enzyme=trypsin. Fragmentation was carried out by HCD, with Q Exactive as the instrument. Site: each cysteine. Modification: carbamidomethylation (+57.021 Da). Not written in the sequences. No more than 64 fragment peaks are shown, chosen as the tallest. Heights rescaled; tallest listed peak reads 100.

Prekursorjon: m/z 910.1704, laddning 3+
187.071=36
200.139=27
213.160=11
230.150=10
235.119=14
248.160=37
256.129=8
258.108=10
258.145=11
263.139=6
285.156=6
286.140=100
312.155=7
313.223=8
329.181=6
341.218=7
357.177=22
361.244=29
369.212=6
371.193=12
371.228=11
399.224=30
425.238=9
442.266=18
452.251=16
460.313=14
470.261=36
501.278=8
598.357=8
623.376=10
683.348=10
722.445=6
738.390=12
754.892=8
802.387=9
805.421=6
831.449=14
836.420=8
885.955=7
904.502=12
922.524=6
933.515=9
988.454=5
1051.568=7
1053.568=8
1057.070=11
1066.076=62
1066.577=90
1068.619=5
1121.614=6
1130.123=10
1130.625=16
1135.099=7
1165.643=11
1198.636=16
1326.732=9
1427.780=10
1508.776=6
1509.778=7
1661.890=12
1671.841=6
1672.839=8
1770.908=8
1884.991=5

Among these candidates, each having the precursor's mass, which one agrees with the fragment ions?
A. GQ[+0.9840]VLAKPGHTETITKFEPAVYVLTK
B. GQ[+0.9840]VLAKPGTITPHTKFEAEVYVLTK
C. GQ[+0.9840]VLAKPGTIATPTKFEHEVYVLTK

GQ[+0.9840]VLAKPGTITPHTKFEAEVYVLTK, option B. Per candidate, the matched b and y ions number 15 for A, 22 for B and 15 for C.

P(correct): 0.98
Fragment annotation:
187.071,b2
200.139,internal AK
213.160,internal VL
230.150,y2-H2O
235.119,internal PH
248.160,y2
256.129,internal PGT
258.145,a3
263.139,internal VY
286.140,b3
313.223,internal LAK
361.244,y3
369.212,internal PGTI
371.228,a4
399.224,b4
442.266,a5
452.251,b5-H2O
460.313,y4
470.261,b5
598.357,b6
623.376,y5
722.445,y6
831.449,y14^2+
904.502,prec-NH3^3+
922.524,y8
1051.568,y9
1053.568,b20^2+
1057.070,y19-H2O^2+
1066.076,y19^2+
1066.577,y19^2+ isotope
1121.614,y20-NH3^2+
1130.123,y20^2+
1130.625,y20^2+ isotope
1135.099,b21^2+
1165.643,y21^2+
1198.636,y10
1326.732,y11
1427.780,y12
1661.890,y14